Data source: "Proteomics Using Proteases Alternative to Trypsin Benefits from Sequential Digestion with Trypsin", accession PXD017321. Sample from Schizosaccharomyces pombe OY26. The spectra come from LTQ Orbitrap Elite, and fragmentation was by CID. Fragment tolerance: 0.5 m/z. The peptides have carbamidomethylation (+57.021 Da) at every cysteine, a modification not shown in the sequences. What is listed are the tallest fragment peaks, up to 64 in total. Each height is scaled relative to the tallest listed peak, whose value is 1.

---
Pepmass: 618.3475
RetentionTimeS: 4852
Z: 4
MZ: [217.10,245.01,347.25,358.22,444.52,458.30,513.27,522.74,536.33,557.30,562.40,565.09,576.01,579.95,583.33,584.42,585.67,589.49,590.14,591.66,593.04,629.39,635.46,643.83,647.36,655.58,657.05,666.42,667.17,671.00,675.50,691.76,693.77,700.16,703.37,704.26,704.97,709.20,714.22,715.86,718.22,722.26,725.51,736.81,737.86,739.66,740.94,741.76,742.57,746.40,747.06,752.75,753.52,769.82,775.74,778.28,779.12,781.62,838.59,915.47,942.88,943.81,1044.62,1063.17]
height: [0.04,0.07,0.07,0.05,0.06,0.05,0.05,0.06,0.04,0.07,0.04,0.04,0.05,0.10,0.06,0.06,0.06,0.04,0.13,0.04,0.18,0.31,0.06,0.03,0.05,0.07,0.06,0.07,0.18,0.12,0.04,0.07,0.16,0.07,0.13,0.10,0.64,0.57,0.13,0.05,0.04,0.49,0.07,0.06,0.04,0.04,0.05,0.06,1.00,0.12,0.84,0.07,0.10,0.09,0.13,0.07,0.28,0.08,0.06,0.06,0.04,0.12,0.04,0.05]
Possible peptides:
* DVYRLMHENKIAGRIVLDLSK | very high, 99%
Modifications: none
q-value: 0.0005
Protein: Alcohol dehydrogenase (adh1, P00332)
Organism: Schizosaccharomyces pombe
Precursor neutral mass: 2469.361 Da
Residues whose order the peaks leave open: D1-L5, M6-H7, A12-G13, R14-D18, L19-S20
Fragment matches:
347.25,y3 +LSK
943.81,y8
536.33,y10²⁺ +AG
593.04,y11²⁺ +I
657.05,y12²⁺ +K
714.22,y13²⁺ +N
647.36,b5
915.47,b7 +MH
1044.62,b8 +E
579.95,b9²⁺ +N
643.83,b10²⁺ +K
709.20,b18³⁺
775.74,b20³⁺ +LS
217.10,y2-NH3
557.30,y5-H2O
704.97,y13-H2O²⁺
629.39,b5-H2O